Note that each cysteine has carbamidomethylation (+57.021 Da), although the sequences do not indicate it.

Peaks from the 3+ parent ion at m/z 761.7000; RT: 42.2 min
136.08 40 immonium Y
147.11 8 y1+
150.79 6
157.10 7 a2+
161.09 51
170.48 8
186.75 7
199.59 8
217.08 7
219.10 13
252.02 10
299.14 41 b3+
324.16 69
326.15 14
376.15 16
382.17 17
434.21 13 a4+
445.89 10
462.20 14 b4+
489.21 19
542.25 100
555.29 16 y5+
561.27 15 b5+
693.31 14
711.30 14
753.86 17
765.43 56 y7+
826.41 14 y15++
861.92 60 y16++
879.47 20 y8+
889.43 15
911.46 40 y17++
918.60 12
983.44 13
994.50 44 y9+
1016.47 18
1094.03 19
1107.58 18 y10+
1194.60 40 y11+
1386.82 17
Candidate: PSNYVAEQAESIDNPLHEAAK (very likely)
Modifications: none | Formula: C98H151N27O36 | Theoretical neutral mass: 2282.0815 Da | Precursor error: -1.5 ppm | Matched intensity: 48% | Cleavages seen: 11 of 20 | Organism: Homo sapiens | Neutral mass: 2282.078 Da

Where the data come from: The biological material was derived from Homo sapiens. Ion dissociation was performed by HCD.